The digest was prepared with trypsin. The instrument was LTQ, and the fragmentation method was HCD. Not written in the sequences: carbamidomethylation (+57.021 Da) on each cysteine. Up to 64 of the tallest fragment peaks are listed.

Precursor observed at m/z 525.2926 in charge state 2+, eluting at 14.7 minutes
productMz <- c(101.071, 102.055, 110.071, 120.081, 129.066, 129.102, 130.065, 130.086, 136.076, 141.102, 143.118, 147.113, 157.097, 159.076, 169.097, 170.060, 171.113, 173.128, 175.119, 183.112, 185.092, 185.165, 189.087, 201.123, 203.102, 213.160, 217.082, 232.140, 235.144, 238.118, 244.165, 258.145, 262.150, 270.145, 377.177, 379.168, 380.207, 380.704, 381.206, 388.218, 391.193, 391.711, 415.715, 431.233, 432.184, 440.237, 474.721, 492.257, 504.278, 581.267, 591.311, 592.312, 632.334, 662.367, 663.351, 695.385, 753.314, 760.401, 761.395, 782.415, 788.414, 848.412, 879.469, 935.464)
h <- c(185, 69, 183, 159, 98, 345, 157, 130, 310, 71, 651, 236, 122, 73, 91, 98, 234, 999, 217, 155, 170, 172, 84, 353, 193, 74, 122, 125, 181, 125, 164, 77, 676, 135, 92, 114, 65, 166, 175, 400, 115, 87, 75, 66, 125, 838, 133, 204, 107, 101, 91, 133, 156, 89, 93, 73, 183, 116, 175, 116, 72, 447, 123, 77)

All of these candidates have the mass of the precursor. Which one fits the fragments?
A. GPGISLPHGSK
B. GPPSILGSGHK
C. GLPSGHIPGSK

Option C.

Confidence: 99%
Fragment assignments:
110.071 → imm(H)
129.102 → y1-H2O
130.086 → y1-NH3
143.118 → a2
147.113 → y1
171.113 → b2
380.207 → b8 2+
388.218 → y4
391.711 → y8 2+
431.233 → y9-H2O 2+
440.237 → y9 2+
492.257 → PSGHI internal
662.367 → b7
695.385 → y7
782.415 → y8
879.469 → y9